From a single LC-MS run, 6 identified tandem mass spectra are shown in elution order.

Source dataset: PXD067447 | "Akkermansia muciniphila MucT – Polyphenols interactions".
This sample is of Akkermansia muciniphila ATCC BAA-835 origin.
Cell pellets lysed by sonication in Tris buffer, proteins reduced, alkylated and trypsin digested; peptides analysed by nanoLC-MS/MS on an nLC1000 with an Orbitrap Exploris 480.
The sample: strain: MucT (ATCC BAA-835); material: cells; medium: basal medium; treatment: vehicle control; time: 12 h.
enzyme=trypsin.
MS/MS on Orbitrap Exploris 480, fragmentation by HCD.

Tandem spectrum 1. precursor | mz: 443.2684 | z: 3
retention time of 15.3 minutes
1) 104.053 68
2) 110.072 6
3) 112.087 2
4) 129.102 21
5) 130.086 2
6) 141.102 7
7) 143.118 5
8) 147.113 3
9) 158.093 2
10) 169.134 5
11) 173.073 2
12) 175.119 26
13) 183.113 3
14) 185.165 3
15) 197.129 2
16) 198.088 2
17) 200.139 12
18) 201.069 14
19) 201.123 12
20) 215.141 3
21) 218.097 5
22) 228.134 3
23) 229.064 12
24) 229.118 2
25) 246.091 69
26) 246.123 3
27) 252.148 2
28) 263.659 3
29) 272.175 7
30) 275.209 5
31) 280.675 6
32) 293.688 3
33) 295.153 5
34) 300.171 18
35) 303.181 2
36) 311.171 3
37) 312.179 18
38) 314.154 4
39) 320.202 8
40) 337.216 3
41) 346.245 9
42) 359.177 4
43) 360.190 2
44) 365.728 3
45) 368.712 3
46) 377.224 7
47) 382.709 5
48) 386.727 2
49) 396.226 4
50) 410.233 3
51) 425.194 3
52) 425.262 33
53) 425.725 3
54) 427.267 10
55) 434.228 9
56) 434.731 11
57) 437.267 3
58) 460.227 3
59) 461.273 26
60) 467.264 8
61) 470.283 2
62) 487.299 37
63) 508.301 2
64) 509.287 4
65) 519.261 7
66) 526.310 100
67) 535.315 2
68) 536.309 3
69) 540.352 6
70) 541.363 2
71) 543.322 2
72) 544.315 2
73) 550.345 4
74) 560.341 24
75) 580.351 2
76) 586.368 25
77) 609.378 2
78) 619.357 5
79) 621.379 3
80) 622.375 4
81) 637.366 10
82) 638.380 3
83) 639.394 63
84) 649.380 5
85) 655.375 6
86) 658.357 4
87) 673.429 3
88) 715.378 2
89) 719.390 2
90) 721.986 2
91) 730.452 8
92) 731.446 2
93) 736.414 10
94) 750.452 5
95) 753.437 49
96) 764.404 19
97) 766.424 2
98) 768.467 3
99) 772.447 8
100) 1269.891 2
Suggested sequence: EVKAGLGLVDAKK (prob. 0.99)
Error: -2.8 ppm | Cleavages seen: 8 of 12 | From protein: Large ribosomal subunit protein bL12 (rplL, B2UQY3) | Protein positions: 77-89
Marked peaks: 425.262 b9-H2O++ | 461.273 y4 | 560.341 y5 | 129.102 y1-H2O | 201.123 a2 | 637.366 b7-H2O | 346.245 y3 | 467.264 b5-H2O | 730.452 y7 | 655.375 b7 | 280.675 y5++ | 750.452 b8-H2O | 275.209 y2 | 550.345 y11++ | 437.267 prec-H2O+++ | 147.113 y1 | 365.728 y7++ | 673.429 y6 | 337.216 y6++ | 768.467 b8 | 410.233 b4-H2O | 543.322 y5-NH3 | 229.118 b2 | 580.351 b6-H2O | 130.086 y1-NH3
Likely co-fragmented peptide: MNITIHR (2+), giving 175.119 y1 | 246.091 b2 | 312.179 y2 | 359.177 b3 | 460.227 b4 | 526.310 y4 | 639.394 y5 | 753.437 y6

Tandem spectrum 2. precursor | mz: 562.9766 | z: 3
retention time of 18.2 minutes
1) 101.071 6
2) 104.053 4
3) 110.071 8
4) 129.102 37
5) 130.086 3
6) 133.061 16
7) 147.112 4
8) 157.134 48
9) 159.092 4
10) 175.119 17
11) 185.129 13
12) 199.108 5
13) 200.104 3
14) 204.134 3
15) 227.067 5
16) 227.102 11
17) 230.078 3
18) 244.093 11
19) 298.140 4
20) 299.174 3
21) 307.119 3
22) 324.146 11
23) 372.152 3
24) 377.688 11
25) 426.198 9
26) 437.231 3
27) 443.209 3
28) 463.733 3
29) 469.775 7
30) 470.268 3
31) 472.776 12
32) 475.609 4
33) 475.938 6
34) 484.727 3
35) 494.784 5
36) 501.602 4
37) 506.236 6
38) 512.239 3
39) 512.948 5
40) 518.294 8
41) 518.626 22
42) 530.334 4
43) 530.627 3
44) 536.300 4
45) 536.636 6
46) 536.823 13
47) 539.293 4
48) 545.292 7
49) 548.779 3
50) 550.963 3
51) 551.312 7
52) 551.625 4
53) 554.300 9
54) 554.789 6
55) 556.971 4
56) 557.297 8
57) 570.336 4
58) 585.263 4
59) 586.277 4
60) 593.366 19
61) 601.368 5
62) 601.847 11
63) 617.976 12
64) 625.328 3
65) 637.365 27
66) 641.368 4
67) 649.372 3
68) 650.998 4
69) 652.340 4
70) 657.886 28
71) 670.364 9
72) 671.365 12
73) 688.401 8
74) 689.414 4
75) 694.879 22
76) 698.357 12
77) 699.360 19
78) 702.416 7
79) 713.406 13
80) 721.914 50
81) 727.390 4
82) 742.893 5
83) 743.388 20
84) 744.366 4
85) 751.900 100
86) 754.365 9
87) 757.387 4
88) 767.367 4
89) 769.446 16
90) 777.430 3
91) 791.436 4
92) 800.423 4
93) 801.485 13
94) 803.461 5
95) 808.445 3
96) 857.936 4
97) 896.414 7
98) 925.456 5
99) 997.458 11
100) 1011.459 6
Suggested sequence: AINDATIKVAEETRR (prob. 0.99)
Error: +1.1 ppm | Cleavages seen: 8 of 14 | From protein: Band 7 protein (Amuc_0578, B2UPD8) | Protein positions: 196-210
Marked peaks: 751.900 y13++ | 157.134 a2 | 637.365 y11++ | 694.879 y12++ | 743.388 y6-H2O | 699.360 b7 | 175.119 y1 | 185.129 b2 | 601.847 y10++ | 557.297 prec-NH3+++ | 494.784 y8++ | 742.893 y13-H2O++ | 556.971 prec-H2O+++ | 744.366 y6-NH3 | 501.602 y13+++ | 586.277 b6 | 299.174 b3 | 808.445 y14++
Likely co-fragmented peptide: MRHSLEMTTAIQAAK (3+), giving 147.112 y1 | 512.239 b4 | 601.368 y6 | 625.328 b5 | 702.416 y7 | 754.365 b6 | 803.461 y8

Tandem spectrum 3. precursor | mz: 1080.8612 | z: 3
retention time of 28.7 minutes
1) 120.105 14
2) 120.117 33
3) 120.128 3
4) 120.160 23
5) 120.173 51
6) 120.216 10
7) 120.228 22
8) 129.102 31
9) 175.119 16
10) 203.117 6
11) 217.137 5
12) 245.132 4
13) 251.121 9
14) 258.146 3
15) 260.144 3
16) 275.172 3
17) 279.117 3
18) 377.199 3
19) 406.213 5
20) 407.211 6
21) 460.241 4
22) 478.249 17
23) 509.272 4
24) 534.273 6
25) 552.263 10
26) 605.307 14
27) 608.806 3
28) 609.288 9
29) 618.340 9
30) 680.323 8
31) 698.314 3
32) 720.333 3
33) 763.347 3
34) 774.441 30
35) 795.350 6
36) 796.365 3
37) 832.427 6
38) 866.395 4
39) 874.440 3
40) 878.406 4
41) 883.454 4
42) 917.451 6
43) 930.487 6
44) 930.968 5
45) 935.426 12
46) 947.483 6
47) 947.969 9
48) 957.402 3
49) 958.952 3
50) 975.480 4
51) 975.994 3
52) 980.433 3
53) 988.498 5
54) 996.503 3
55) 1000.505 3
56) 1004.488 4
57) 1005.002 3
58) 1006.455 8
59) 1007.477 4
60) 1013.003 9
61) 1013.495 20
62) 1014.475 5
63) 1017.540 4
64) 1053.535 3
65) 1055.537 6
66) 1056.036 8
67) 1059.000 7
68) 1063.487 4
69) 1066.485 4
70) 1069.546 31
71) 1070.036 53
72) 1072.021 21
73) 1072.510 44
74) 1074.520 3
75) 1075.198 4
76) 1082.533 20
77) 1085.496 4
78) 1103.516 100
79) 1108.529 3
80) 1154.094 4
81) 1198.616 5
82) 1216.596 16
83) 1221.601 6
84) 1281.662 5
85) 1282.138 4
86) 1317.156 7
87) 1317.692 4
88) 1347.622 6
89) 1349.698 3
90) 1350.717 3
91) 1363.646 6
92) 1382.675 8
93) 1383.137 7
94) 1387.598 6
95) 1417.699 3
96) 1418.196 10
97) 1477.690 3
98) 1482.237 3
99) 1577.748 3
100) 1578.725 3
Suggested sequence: FMKAMADANKIKWQTEMLPAGGTDAGAMQK (prob. 0.99)
Error: +0.6 ppm | Cleavages seen: 24 of 29 | From protein: Peptidase M42 family protein (Amuc_0867, B2UQG5) | Protein positions: 270-299
Marked peaks: 1103.516 y12 | 129.102 y1-H2O | 1069.546 b18++ | 478.249 b4 | 1216.596 y13 | 605.307 y6 | 935.426 y10 | 552.263 y12++ | 1418.196 b27++ | 251.121 a2 | 1013.003 b17++ | 609.288 b5 | 1382.675 b26++ | 1006.455 y11 | 680.323 b6 | 534.273 y5 | 1347.622 y14 | 1221.601 b11 | 795.350 b7 | 407.211 b3 | 947.483 b16++ | 832.427 b14++ | 406.213 y3 | 1004.488 b17-NH3++ | 1085.496 y12-H2O | 460.241 b4-H2O | 878.406 y9 | 866.395 b8 | 1075.198 prec-NH3+++ | 1577.748 y16 | 1108.529 b10 | 1417.699 y27++ | 980.433 b9 | 608.806 y13++ | 275.172 y2 | 1349.698 b12 | 720.333 y7 | 279.117 b2 | 874.440 b15-NH3++ | 258.146 y2-NH3

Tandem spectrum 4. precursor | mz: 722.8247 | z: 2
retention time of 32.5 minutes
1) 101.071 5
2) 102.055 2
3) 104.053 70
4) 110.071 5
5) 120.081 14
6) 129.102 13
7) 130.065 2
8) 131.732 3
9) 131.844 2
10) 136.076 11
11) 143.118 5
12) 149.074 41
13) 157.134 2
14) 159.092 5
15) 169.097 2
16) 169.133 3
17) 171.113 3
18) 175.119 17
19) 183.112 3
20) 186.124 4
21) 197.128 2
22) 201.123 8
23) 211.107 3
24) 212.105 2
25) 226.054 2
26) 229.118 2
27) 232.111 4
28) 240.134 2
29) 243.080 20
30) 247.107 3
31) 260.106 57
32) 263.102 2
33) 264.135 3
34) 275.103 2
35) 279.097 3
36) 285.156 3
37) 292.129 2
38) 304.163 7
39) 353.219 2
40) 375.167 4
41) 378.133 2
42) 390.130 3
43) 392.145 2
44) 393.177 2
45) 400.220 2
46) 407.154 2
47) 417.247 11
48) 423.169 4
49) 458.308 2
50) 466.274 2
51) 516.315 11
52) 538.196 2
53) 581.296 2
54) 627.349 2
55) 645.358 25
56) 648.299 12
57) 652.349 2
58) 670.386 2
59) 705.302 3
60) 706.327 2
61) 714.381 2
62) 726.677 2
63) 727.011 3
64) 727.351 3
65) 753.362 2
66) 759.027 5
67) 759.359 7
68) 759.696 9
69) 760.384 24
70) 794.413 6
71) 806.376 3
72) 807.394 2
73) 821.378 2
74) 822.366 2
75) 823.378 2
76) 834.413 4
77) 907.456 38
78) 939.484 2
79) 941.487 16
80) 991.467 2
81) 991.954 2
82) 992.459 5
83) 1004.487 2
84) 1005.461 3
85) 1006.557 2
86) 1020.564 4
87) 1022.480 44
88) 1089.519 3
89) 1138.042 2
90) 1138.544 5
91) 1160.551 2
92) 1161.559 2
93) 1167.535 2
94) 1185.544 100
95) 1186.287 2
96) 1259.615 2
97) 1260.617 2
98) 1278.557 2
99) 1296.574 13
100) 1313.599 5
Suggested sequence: MQYDFDEVIER (prob. 0.99)
Error: +0.6 ppm | Cleavages seen: 10 of 10 | From protein: cysteine-S-conjugate beta-lyase (Amuc_2102, B2UPN3) | Protein positions: 1-11
Marked peaks: 1185.544 y9 | 104.053 immonium M | 260.106 b2 | 1022.480 y8 | 907.456 y7 | 645.358 y5 | 760.384 y6 | 243.080 b2-NH3 | 175.119 y1 | 120.081 immonium F | 1296.574 y10-NH3 | 648.299 y10-H2O++ | 136.076 immonium Y | 417.247 y3 | 516.315 y4 | 201.123 internal EV-CO | 304.163 y2 | 1313.599 y10 | 101.071 immonium Q | 232.111 a2 | 423.169 b3 | 279.097 internal YD | 211.107 internal EV-H2O | 264.135 internal QY-CO | 1005.461 y8-NH3 | 407.154 internal QYD | 627.349 y5-H2O | 538.196 b4 | 102.055 immonium E | 263.102 internal DF | 292.129 internal QY | 400.220 y3-NH3 | 229.118 internal EV | 1167.535 y9-H2O | 392.145 internal FDE | 378.133 internal DFD

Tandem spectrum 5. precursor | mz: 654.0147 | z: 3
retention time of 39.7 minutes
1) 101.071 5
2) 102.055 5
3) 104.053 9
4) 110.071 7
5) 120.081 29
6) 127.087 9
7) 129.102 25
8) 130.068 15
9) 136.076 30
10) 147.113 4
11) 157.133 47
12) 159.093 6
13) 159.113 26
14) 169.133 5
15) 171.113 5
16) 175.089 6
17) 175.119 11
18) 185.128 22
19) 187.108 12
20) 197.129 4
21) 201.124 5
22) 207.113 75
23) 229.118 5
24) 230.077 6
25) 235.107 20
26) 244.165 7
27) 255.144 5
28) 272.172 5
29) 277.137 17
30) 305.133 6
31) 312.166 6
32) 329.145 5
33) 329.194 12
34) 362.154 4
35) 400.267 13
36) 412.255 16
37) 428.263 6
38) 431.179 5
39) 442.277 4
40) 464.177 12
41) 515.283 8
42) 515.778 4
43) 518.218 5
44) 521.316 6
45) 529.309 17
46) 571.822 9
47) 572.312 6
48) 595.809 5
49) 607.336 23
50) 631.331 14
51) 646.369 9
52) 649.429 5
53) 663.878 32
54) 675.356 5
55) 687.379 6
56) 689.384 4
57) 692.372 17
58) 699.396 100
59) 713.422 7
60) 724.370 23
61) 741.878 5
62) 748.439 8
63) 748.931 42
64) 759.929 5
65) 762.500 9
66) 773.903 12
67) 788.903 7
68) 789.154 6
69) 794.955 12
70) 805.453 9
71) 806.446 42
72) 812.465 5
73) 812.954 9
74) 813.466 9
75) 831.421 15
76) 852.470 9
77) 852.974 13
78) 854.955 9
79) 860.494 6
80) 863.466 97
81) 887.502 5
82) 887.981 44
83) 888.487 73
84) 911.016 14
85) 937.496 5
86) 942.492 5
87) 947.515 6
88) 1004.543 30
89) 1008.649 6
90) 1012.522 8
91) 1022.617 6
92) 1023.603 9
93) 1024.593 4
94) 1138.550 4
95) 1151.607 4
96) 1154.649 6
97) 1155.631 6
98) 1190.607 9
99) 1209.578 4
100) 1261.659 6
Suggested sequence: SFNDVALALARDTAGSVPR (prob. 0.98)
Error: +2.5 ppm | Cleavages seen: 10 of 18 | From protein: Serine-type D-Ala-D-Ala carboxypeptidase (Amuc_0444, B2UNH0) | Protein positions: 152-170
Marked peaks: 699.396 y14++ | 863.466 y17++ | 207.113 a2 | 748.931 y15++ | 806.446 y16++ | 663.878 y13++ | 120.081 immonium F | 607.336 y12++ | 235.107 b2 | 464.177 b4 | 175.119 y1 | 854.955 y17-NH3++ | 571.822 y11++ | 1012.522 y10-NH3 | 687.379 y7 | 272.172 y2 | 329.145 internal NDV | 255.144 y2-NH3
Likely co-fragmented peptide: AIADATRLPIMLYSIPGR (3+), giving 185.128 b2 | 329.194 y3 | 442.277 y4 | 529.309 y5 | 692.372 y6 | 805.453 y7 | 812.465 b8

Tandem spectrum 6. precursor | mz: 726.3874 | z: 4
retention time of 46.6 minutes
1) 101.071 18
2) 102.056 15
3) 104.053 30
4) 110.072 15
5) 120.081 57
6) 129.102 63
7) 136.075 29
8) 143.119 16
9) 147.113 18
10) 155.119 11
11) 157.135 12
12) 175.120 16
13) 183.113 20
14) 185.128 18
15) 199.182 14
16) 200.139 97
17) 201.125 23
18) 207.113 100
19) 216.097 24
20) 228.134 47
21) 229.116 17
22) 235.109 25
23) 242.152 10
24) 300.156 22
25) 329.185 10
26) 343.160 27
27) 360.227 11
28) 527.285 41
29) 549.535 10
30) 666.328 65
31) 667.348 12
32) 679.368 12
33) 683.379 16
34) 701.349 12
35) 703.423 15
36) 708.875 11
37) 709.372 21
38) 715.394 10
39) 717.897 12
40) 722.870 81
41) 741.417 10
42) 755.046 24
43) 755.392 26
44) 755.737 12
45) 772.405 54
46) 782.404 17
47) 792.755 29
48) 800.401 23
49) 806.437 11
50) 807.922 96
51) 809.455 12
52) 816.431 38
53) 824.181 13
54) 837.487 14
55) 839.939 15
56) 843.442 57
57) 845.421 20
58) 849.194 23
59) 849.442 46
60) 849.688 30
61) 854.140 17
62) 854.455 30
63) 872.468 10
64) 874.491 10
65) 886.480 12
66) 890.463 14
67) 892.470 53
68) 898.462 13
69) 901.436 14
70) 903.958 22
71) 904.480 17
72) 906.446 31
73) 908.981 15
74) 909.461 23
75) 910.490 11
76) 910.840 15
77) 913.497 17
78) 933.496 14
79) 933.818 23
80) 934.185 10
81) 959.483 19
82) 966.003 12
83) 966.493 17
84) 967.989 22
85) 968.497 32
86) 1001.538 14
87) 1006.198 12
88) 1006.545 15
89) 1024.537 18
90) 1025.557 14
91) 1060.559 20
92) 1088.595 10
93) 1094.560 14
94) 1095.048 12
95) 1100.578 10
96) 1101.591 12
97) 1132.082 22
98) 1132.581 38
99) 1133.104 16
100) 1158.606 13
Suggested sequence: NLDLALSQIQKDFGENAIMRLGDNVK (prob. 0.99)
Error: +6.4 ppm | Cleavages seen: 13 of 25 | From protein: Protein RecA (recA, B2UPW5) | Protein positions: 21-46
Marked peaks: 200.139 a2 | 129.102 y1-H2O | 120.081 immonium F | 772.405 b14++ | 892.470 y24+++ | 228.134 b2 | 527.285 b5 | 816.431 y22+++ | 1132.581 y20++ isotope | 968.497 y17++ isotope | 104.053 immonium M | 792.755 y21+++ | 343.160 b3 | 755.046 y20+++ | 300.156 internal DLA | 967.989 y17++ | 903.958 y16++ | 1132.082 y20++ | 959.483 y17-NH3++ | 101.071 immonium Q | 1024.537 y18++ | 147.113 y1 | 782.404 y14++ | 854.140 y23+++ | 102.056 immonium E | 360.227 y3 | 708.875 y13++ | 329.185 internal LSQ